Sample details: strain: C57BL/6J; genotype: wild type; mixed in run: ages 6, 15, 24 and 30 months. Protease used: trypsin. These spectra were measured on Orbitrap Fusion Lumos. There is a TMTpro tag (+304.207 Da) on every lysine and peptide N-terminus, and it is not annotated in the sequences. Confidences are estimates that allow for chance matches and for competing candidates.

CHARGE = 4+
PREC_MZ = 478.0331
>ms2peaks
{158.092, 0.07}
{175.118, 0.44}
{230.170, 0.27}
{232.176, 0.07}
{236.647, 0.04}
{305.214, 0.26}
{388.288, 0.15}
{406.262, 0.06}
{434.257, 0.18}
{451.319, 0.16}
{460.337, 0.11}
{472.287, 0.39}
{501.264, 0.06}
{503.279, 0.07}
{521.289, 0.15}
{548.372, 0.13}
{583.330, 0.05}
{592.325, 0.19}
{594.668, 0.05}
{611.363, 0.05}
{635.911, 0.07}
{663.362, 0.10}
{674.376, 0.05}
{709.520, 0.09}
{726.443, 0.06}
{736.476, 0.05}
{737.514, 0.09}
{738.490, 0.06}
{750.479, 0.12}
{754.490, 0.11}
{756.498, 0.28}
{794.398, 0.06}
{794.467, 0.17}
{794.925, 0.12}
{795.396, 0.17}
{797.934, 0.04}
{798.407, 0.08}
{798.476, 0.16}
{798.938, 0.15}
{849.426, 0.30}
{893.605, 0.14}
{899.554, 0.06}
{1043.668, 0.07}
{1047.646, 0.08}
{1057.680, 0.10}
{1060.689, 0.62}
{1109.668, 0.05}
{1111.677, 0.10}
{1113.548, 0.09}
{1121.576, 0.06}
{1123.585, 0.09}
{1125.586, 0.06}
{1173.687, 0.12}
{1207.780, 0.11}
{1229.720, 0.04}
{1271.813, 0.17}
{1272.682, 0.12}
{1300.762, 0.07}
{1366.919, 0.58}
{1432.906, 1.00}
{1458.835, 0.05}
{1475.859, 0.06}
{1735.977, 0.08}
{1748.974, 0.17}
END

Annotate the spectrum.
175.118 (y1) | 472.287 (y4) | 236.647 (y4++) | 1060.689 (y6) | 1475.859 (y11) | 434.257 (b1) | 521.289 (b2) | 592.325 (b3) | 663.362 (b4) | 849.426 (b6) | 158.092 (y1-NH3) | 611.363 (y5-NH3) | 1043.668 (y6-NH3) | 1229.720 (y8-NH3) | 1300.762 (y9-NH3) | 1458.835 (y11-NH3) | 503.279 (b2-H2O) | 406.262 (a1) | 305.214 (whole tag)

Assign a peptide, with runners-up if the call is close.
{"ESAAADKRPTVR": "almost certain"}

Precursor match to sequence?
From the calculated m/z, 478.0332, an error of -0.3 ppm follows.